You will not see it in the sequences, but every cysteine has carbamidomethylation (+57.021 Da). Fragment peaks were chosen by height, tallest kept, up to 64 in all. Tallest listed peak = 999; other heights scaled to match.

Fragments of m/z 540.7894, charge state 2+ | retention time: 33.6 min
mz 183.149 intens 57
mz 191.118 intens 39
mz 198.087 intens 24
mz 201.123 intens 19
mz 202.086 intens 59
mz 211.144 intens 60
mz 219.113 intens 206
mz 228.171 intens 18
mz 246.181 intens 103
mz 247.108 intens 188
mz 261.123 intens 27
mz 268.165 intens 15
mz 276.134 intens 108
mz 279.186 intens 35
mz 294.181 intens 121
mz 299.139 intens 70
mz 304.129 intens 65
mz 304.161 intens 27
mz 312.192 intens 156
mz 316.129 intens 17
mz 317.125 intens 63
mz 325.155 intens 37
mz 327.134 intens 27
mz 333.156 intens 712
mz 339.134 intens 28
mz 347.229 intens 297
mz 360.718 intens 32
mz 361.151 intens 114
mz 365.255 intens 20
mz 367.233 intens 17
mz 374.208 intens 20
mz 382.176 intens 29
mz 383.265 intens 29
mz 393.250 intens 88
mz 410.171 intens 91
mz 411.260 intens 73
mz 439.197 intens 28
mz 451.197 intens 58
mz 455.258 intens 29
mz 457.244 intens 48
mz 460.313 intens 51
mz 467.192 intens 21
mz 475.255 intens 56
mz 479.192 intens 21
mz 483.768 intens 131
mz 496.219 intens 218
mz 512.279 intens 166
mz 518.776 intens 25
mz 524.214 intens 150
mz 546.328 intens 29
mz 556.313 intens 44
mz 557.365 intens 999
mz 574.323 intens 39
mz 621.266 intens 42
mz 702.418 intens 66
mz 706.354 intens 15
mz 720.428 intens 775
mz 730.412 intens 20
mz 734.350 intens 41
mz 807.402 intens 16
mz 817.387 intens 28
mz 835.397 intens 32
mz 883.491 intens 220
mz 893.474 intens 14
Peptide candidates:
1) GGT[Dehydrated]YYPITVK (prob. 0.90)
Modifications: dehydration on T3; Molecular formula: C52H77N11O14; Intensity explained: 86%; Bond coverage: 8 of 9; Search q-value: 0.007; Protein match: methylcrotonoyl-CoA carboxylase (CTHT_0013320, G0S1E6); Taxon: Chaetomium thermophilum; Neutral mass: 1079.564 Da; Stretches of unproven order: V9-K10
Peak assignments: 557.365 y5, 720.428 y6, 333.156 a4, 347.229 y3, 883.491 y7, 496.219 a5, 219.113 internal-T[Dehydrated]Y-CO, 247.108 internal-T[Dehydrated]Y, 512.279 y9++, 312.192 internal-PIT, 524.214 b5, 483.768 y8++, 294.181 internal-PIT-H2O, 361.151 b4, 246.181 y2, 410.171 internal-T[Dehydrated]YY, 411.260 internal-PITV, 299.139 internal-YY-CO, 702.418 y6-H2O, 304.129 internal-GT[Dehydrated]Y, 211.144 internal-PI, 183.149 internal-PI-CO, 475.255 y8-NH3++, 460.313 y4, 621.266 b6, 734.350 b7, 279.186 y5++, 835.397 b8, 360.718 y6++, 817.387 b8-H2O, 261.123 internal-YP, 327.134 internal-YY, 198.087 b3, 467.192 internal-GT[Dehydrated]YY, 374.208 internal-YPI, 201.123 internal-TV, 228.171 y2-H2O, 807.402 a8, 706.354 a7

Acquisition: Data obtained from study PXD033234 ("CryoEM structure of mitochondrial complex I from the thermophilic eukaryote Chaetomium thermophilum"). Biological source: Thermochaetoides thermophila. Purified complex I reduced with TCEP, alkylated with IAA, digested on S-Trap, C18 desalted; nanoLC on 50 cm C18 column, 45 min gradient, Orbitrap Fusion Lumos data-dependent HCD. The digestion used trypsin. Instrument used: Orbitrap Fusion Lumos. Fragmentation used: HCD.